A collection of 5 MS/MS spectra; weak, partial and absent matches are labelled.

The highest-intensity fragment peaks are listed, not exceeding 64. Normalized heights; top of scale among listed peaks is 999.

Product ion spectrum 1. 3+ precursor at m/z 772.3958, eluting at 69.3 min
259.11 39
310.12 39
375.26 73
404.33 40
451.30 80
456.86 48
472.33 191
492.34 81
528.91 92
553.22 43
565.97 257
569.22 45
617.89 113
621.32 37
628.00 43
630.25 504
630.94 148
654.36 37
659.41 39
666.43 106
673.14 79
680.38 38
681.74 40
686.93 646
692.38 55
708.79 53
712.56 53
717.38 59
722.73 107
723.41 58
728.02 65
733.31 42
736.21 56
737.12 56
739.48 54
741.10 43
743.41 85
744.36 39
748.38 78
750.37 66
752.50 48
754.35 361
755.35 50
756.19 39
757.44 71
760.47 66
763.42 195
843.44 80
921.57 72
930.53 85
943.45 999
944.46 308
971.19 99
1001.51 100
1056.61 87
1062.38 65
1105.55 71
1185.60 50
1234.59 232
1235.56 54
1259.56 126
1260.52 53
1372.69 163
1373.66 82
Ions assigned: 375.26 = y3 +SLR; 717.38 = y6 +NEV; 943.45 = y8 +PE; 472.33 = y8++; 1056.61 = y9 +I; 528.91 = y9++; 1185.60 = y10 +E; 728.02 = y13++ +S(-h2o)AE; 404.33 = b1 +(tmtpro)-V; 748.38 = b5; 930.53 = b7 +LS(-h2o); 1001.51 = b8 +A; 565.97 = b9++ +E; 1259.56 = b10 +E; 630.25 = b10++; 1372.69 = b11 +I; 686.93 = b11++; 921.57 = b15++; 971.19 = b16++ +V; 843.44 = b6-H2O; 621.32 = b10-H2O++; 944.46 = y8 13C; 1260.52 = b10 13C; 1373.66 = b11 13C
Assignment: (tmtpro)-VGDGDLS(-h2o)AEEIPENEVSLR
Confidence in the match: 0.35
Competing matches: (tmtpro)-VGD(-h2o)GDLSAEEIPENEVSLR (confidence 0.20); (tmtpro)-VGDGD(-h2o)LSAEEIPENEVSLR (confidence 0.20); (tmtpro)-VGDGDLSAE(-h2o)EIPENEVSLR (confidence 0.10)
Species: Homo sapiens

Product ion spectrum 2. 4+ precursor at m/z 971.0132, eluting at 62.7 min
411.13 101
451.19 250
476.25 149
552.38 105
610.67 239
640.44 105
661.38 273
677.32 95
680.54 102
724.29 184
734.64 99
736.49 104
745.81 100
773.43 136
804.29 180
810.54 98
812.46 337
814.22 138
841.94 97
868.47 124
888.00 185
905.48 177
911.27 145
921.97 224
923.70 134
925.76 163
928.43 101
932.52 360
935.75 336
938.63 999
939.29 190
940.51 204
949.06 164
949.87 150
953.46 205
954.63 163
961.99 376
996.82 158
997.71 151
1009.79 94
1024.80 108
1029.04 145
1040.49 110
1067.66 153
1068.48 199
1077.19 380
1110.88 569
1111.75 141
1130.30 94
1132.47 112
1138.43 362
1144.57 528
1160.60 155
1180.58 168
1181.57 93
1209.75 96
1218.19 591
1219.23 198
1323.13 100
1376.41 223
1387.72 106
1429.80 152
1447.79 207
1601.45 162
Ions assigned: no ion series assigned
Assignment: no confident match

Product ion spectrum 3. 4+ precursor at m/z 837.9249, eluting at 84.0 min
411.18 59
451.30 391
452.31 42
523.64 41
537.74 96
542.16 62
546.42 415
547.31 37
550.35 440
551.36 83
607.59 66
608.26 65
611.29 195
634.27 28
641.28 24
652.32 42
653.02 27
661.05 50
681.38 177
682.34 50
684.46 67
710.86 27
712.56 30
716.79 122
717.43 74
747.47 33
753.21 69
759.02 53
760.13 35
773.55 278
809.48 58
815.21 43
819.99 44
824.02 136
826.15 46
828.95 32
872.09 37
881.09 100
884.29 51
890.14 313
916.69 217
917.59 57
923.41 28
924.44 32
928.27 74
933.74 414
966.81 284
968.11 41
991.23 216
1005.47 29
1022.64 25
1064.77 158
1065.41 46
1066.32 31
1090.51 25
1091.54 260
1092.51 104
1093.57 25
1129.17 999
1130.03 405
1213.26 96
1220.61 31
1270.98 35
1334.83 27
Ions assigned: 451.30 = y1 +K(tmtpro); 550.35 = y2 +V; 681.38 = y3 +M; 809.48 = y4 +Q; 923.41 = y5 +N; 1091.54 = y7 +PA; 546.42 = y7++; 1220.61 = y8 +E; 611.29 = y8++; 684.46 = y9++ +F; 652.32 = b9++; 716.79 = b10++ +E; 773.55 = b11++ +I; 824.02 = b12++ +T; 881.09 = b13++ +N; 916.69 = b14++ +A; 991.23 = b15++ +C(mmts); 1064.77 = b16++ +F; 1129.17 = b17++ +E; 1213.26 = b19++ +PA; 452.31 = y1 13C; 551.36 = y2 13C; 682.34 = y3 13C; 1092.51 = y7 13C
Assignment: (tmtpro)-AYHEQLSVAEITNAC(mmts)FEPANQMVK(tmtpro) isolated at M+1
Confidence in the match: 0.99
Modifications: a TMTpro tag on the N-terminus, methylthio (MMTS) blocking on C15 and a TMTpro tag on K24; Bonds covered: 14 of 23; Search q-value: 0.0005

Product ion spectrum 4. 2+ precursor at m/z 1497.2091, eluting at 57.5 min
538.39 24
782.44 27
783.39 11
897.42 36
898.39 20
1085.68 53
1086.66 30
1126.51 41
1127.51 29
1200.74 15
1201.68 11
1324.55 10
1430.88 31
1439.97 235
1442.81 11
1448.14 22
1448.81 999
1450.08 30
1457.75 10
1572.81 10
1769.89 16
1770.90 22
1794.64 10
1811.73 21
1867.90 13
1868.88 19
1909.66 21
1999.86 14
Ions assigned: 538.39 = y2 +SK(tmtpro); 1085.68 = y4 +K(tmtpro)D; 1200.74 = y5 +D; 1442.81 = y7 +LE; 1867.90 = y10 +S(ph)EE; 782.44 = b4; 897.42 = b5 +D; 1126.51 = b7 +ND; 1769.89 = y10-H3PO4; 1324.55 = b9-H3PO4; 783.39 = b4 13C; 898.39 = b5 13C; 1086.66 = y4 13C; 1127.51 = b7 13C; 1201.68 = y5 13C; 1770.90 = y10-H3PO4 13C
Assignment: (tmtpro)-QSFDDNDS(ph)EELEDK(tmtpro)DSK(tmtpro)
Confidence in the match: 0.85
Modifications: a TMTpro tag on the N-terminus, phosphorylation on S8, a TMTpro tag on K14 and a TMTpro tag on K17; Bonds covered: 7 of 16; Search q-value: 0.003; Species: Homo sapiens

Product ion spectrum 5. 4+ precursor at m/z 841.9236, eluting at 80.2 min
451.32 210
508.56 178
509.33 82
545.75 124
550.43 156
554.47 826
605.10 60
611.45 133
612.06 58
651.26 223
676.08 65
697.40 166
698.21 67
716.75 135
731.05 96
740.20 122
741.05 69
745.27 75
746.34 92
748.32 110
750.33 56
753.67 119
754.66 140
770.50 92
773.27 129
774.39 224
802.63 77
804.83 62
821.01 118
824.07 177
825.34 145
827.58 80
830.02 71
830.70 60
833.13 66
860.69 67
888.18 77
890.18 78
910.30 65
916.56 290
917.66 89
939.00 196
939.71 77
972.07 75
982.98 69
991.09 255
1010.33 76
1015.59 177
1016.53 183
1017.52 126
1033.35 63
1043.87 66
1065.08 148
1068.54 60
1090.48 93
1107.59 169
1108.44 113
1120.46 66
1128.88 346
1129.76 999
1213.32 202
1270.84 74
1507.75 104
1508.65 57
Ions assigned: 451.32 = y1 +K(tmtpro); 550.43 = y2 +V; 697.40 = y3 +M(ox); 825.34 = y4 +Q; 1107.59 = y7 +PAN; 554.47 = y7++; 824.07 = b12++; 916.56 = b14++ +NA; 991.09 = b15++ +C(mmts); 1128.88 = b17++ +FE; 1213.32 = b19++ +PA; 1090.48 = y7-NH3; 698.21 = y3 13C; 1108.44 = y7 13C
Assignment: (tmtpro)-AYHEQLSVAEITNAC(mmts)FEPANQM(ox)VK(tmtpro) isolated at M+1
Confidence in the match: 0.98
Modifications: a TMTpro tag on the N-terminus, methylthio (MMTS) blocking on C15, oxidation on M22 and a TMTpro tag on K24; Bonds covered: 9 of 23; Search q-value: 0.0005

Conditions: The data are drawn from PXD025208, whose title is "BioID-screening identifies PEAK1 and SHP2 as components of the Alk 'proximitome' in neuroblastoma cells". The specimen is from Homo sapiens. Enzymatic digestion was performed using trypsin. Acquired on Orbitrap Fusion Lumos with CID. Fragments were measured at unit resolution, so match them within 0.5 m/z.